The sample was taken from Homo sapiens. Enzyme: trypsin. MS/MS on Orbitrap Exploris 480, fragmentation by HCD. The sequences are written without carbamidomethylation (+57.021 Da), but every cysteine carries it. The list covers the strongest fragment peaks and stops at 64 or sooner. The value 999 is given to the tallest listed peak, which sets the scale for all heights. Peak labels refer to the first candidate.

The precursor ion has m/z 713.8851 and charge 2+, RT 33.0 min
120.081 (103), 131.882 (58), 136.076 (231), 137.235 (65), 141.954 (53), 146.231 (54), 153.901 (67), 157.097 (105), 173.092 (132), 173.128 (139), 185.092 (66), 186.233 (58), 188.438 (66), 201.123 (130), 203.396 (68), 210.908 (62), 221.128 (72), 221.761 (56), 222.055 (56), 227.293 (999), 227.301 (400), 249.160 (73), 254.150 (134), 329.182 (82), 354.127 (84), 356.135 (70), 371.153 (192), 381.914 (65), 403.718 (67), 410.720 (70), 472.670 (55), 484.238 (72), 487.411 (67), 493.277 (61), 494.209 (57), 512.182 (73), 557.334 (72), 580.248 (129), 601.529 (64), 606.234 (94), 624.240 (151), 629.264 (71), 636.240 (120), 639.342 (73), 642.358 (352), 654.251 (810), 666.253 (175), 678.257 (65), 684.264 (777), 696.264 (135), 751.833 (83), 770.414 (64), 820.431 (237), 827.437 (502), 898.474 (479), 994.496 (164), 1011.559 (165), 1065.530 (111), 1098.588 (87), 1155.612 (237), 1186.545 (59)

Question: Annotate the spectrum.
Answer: y5 = 642.358 | y6 = 770.414 | y7 = 827.437 | y8 = 898.474 | y9 = 1011.559 | y10 = 1098.588 | y11 = 1155.612 | b2 = 173.092 | b4 = 329.182 | b3-18 = 254.150 | b8-18 = 639.342

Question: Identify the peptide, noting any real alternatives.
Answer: ATVGSLAGQPLQER 0.99

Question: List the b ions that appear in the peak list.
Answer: b2 and b4.

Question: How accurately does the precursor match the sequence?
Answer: Calculated m/z: 713.8861; error: -1.4 ppm.

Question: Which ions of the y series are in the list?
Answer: y5, y6, y7, y8, y9, y10 and y11.

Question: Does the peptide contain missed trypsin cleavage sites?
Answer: No missed cleavages.